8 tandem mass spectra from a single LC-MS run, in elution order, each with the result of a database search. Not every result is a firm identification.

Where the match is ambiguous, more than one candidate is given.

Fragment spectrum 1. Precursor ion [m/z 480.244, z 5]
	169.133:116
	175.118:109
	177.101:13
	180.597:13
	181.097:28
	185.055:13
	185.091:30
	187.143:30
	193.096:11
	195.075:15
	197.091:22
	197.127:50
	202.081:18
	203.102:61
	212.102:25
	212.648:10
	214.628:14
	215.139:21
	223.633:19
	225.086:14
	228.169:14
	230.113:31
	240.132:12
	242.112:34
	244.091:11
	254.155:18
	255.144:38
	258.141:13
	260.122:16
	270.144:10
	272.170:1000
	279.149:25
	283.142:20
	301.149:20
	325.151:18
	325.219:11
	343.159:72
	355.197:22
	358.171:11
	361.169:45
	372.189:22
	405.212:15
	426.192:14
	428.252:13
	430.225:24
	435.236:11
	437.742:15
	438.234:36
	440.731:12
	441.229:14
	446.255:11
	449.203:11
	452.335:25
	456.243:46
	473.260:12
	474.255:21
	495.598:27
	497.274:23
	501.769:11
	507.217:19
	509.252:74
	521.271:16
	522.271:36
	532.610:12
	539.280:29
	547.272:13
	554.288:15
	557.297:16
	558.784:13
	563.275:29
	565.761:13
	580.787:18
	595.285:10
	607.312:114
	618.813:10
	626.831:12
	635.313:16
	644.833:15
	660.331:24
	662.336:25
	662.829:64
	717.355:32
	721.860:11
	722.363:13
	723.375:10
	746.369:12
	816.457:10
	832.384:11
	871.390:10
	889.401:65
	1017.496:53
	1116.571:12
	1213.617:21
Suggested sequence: none found

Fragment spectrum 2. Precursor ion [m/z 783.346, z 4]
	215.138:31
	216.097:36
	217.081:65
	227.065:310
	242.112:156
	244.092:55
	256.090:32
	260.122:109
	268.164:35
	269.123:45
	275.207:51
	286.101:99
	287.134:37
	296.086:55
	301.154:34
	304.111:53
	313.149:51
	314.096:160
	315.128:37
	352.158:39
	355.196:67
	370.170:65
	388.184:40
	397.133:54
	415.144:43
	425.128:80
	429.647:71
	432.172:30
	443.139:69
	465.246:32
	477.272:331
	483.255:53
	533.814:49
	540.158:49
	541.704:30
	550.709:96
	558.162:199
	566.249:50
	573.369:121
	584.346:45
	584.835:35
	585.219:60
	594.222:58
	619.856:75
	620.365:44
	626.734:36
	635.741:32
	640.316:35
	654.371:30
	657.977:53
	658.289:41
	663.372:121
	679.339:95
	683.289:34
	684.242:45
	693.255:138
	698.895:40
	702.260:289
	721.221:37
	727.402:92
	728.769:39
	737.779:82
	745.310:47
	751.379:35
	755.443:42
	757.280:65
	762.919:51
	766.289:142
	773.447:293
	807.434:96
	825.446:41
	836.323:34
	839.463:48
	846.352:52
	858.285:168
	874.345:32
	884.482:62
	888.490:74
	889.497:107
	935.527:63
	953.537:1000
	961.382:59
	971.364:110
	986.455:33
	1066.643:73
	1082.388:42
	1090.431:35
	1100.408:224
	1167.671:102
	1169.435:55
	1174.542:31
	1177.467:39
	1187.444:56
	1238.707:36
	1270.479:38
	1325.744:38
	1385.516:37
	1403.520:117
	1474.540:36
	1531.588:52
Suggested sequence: not identified

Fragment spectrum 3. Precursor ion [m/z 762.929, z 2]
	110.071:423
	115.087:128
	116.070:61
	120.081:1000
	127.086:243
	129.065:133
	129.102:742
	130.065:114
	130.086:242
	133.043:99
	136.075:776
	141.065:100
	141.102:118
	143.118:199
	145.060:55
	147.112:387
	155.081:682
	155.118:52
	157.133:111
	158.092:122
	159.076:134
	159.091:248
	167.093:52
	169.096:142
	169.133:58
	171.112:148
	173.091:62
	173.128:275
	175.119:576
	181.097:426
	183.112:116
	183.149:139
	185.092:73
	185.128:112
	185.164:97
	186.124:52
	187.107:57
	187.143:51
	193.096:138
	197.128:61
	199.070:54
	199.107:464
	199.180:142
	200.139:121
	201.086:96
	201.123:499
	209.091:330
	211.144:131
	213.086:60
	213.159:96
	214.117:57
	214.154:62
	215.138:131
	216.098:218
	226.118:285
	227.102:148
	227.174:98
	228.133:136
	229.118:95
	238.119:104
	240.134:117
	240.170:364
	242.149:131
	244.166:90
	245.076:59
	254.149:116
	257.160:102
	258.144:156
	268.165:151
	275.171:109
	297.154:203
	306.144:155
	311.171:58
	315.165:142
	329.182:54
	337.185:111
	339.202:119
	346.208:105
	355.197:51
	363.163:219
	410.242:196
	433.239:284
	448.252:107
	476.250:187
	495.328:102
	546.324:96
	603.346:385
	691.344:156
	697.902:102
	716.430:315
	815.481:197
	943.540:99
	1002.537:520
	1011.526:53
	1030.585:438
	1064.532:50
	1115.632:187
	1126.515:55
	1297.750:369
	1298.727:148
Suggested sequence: EPPGLSQVLGLSAQK selected as M+1
Posterior probability: 90%
Annotation: 129.102 y1-H2O | 130.086 y1-NH3 | 147.112 y1 | 199.107 a2 | 209.091 b2-H2O | 227.102 b2 | 257.160 y2-H2O | 258.144 y2-NH3 | 268.165 internal PGL | 275.171 y2 | 297.154 internal SQV-H2O | 306.144 b3-H2O | 315.165 internal SQV | 329.182 y3-NH3 | 346.208 y3 | 355.197 internal PGLS | 363.163 b4-H2O | 433.239 y4 | 476.250 b5-H2O | 546.324 y5 | 603.346 y6 | 691.344 b7-H2O | 697.902 y14++ | 716.430 y7 | 1030.585 y10 | 1297.750 y13

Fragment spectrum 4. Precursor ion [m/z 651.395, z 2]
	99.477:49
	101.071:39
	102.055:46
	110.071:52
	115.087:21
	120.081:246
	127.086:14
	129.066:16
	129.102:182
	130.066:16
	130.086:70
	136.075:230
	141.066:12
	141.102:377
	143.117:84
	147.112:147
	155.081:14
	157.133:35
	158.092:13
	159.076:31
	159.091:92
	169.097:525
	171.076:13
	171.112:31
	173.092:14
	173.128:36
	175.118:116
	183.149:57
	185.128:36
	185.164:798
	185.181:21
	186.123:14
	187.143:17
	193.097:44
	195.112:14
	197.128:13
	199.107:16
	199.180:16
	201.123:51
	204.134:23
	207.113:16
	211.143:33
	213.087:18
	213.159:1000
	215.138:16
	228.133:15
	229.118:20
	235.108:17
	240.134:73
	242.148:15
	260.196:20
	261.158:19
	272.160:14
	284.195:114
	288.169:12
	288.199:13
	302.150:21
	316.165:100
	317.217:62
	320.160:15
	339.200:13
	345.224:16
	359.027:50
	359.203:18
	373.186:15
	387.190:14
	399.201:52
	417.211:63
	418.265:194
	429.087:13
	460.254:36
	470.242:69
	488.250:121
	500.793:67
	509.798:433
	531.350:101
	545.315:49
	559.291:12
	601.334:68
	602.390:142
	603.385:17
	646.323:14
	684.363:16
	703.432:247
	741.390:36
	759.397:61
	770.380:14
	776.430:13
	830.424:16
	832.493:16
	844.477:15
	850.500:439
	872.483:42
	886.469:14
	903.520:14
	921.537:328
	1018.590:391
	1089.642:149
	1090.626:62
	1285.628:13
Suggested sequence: unidentified

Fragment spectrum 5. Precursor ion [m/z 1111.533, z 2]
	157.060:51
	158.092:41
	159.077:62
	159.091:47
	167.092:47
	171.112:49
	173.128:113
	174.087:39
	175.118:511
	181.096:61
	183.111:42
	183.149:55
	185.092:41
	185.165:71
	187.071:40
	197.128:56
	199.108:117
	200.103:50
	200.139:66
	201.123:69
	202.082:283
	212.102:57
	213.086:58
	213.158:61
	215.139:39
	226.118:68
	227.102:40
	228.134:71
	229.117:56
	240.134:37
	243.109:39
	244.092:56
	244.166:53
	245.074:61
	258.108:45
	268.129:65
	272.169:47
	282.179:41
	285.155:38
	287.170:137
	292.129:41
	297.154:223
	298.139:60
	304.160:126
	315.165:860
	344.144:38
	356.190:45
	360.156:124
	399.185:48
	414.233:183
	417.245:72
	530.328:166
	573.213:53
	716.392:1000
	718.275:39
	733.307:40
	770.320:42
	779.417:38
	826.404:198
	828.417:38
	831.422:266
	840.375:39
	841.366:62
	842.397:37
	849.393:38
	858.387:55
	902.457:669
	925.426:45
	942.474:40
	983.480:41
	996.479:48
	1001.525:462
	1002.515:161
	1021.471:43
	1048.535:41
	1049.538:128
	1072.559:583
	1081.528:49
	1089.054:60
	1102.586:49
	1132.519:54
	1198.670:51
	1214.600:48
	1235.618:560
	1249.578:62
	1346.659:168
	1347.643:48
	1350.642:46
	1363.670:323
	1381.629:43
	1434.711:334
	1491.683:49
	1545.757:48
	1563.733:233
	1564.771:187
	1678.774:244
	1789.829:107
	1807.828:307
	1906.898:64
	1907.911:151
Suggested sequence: unassigned

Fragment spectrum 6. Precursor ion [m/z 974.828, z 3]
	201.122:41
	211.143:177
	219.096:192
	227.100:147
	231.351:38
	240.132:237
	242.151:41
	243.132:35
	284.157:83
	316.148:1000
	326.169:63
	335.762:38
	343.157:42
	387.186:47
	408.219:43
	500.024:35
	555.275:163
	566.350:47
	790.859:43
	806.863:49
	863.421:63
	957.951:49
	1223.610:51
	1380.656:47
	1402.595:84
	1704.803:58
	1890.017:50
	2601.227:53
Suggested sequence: TSLPEYGSSIYDKFDPIILEVPAAPAE
Posterior probability: 60%
Annotation: 201.122 internal SL | 211.143 internal LP | 219.096 y2 | 227.100 internal PE | 240.132 internal PAA | 243.132 internal LE | 284.157 b3-H2O | 316.148 y3 | 326.169 internal DPI | 387.186 y4 | 555.275 y6

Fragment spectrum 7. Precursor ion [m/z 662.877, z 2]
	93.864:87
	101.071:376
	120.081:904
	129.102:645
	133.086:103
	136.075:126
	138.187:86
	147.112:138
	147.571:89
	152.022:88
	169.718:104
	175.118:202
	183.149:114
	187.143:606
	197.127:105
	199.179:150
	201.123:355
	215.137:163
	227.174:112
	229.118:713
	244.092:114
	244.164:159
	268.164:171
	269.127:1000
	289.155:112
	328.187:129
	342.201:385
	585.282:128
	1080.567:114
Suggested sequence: unidentified

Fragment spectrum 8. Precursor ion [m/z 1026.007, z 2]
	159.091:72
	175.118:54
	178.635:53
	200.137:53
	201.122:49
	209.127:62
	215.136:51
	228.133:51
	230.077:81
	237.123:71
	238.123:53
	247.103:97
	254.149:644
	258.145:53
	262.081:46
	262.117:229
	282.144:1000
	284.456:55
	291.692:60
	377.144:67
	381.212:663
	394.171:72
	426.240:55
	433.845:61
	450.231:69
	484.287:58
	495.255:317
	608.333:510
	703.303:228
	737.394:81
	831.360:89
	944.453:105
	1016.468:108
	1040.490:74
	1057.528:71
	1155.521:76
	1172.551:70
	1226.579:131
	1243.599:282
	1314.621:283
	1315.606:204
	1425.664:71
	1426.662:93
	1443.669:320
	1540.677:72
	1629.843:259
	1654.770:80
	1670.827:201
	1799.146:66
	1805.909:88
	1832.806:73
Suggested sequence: unidentified

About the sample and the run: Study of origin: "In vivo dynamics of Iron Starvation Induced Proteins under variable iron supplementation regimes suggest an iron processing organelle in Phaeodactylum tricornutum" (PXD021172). The sample was sourced from Phaeodactylum tricornutum. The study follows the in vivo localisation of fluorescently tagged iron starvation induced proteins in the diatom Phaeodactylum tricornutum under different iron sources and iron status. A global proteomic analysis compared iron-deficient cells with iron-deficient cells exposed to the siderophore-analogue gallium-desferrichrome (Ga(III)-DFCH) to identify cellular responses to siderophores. Sample conditions: material: cells. The protease used was trypsin. Spectrometer: Q Exactive Plus.